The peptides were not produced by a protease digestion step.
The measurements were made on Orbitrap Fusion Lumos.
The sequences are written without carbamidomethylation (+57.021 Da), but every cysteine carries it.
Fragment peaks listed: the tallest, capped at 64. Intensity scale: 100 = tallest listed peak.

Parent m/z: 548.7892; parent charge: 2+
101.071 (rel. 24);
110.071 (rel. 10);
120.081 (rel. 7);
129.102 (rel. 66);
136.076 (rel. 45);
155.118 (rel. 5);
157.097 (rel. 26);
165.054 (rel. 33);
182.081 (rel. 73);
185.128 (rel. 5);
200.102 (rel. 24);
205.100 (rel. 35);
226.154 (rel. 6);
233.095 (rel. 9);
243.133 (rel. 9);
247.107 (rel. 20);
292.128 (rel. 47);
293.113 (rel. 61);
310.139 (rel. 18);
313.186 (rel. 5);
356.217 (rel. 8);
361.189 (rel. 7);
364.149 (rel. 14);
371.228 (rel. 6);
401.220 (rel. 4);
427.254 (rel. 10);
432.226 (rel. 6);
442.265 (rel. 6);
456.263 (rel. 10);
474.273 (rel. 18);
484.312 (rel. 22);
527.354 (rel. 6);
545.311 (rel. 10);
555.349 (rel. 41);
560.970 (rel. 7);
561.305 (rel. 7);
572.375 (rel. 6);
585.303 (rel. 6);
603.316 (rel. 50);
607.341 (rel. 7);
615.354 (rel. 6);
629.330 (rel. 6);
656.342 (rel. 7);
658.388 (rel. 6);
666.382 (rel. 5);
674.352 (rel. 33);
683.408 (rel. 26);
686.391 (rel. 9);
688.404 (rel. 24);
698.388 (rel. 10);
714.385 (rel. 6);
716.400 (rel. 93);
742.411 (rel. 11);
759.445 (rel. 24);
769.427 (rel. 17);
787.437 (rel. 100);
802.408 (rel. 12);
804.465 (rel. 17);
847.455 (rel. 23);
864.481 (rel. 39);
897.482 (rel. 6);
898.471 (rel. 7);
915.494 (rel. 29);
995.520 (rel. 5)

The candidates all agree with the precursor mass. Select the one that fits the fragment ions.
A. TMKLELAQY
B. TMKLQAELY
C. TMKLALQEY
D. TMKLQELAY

Candidate A.

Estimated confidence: firm
Assignments: {"imm Q": 101.071, "imm Y": 136.076, "y1": 182.081, "internal LA": 185.128, "internal AQ": 200.102, "a2": 205.100, "b2": 233.095, "internal LE": 243.133, "y2-H2O": 292.128, "y2-NH3": 293.113, "y2": 310.139, "internal LAQ": 313.186, "internal LEL": 356.217, "b3": 361.189, "y3-NH3": 364.149, "internal KLE": 371.228, "internal LELA": 427.254, "b4-H2O": 456.263, "b4": 474.273, "internal KLEL": 484.312, "b5-H2O": 585.303, "b5": 603.316, "a6": 688.404, "b6-H2O": 698.388, "b6": 716.400, "a7": 759.445, "b7-H2O": 769.427, "b7": 787.437, "y7-NH3": 847.455, "y7": 864.481, "b8-H2O": 897.482, "b8-NH3": 898.471, "b8": 915.494, "y8": 995.520}